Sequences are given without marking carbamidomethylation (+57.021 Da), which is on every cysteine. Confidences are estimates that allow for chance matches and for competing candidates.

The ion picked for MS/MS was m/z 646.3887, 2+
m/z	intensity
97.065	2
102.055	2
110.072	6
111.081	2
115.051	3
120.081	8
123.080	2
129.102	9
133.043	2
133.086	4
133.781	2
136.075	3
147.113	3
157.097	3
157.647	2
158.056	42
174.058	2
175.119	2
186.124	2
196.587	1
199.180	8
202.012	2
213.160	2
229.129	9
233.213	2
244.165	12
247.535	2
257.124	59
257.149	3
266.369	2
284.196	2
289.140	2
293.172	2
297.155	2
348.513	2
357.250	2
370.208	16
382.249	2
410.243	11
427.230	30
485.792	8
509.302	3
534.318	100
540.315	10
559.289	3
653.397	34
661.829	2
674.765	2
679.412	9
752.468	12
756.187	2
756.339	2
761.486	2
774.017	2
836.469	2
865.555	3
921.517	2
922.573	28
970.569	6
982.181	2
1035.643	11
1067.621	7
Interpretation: [Carbamyl]-NVLGLVPQALPK, 0.99
Elemental formula: C59H102N16O16
Theoretical neutral mass: 1290.7660 Da
Mass error: -2.4 ppm
Explained intensity: 55%
From protein: Zinc finger protein 687 (ZNF687, Q8N1G0)
Taxon: Homo sapiens
Neutral mass: 1290.763 Da
Peaks accounted for: 129.102 y1-18; 147.113 y1; 158.056 b1; 213.160 int. VL; 229.129 a2; 244.165 y2; 257.124 b2; 284.196 int. LGL; 297.155 int. PQA; 357.250 y3; 370.208 b3; 410.243 int. PQAL; 427.230 b4; 540.315 b5; 653.397 y6; 752.468 y7; 865.555 y8; 922.573 y9

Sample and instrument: Origin (species): Homo sapiens. Conditions of this sample: strain: U2OS; treatment: untreated; time: 0 h; extract: His10-SUMO-2 conjugate purification (denaturing). Protease: trypsin. Fragmented using HCD.